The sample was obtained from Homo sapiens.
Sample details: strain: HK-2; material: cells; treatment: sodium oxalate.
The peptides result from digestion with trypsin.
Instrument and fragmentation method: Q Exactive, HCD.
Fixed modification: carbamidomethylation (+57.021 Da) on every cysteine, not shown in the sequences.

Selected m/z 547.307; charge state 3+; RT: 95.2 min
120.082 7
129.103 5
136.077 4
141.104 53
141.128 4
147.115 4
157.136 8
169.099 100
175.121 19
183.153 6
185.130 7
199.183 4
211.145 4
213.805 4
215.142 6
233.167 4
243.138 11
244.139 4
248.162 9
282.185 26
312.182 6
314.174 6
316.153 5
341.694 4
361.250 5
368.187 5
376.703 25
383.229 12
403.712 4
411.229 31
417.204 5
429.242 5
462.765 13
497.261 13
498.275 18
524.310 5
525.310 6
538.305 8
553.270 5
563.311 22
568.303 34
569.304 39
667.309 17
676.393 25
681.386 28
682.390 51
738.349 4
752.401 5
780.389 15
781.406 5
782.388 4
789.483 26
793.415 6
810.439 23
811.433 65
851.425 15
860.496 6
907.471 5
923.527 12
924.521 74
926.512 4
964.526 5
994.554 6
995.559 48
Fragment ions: 147.12: y1 +K, 248.16: y2 +T, 361.25: y3 +L, 563.31: y5 +SD, 676.39: y6 +L, 789.48: y7 +L, 553.27: b6, 667.31: b7 +N, 780.39: b8 +I, 851.43: b9 +A, 964.53: b10 +L, 129.10: y1-H2O, 417.20: b9-H2O++
First choice: GGLGHMNIALLSDLTK (prob. 90%)
Molecular formula: C71H122N20O22S; Share of listed intensity explained: 16%; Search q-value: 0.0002; Protein: Thioredoxin-dependent peroxide reductase, mitochondrial (PRDX3, P30048); Position in protein: 151-166; Organism: Homo sapiens; Neutral mass: 1638.899 Da; Order not fixed by the main ion series: G1-M6, S12-D13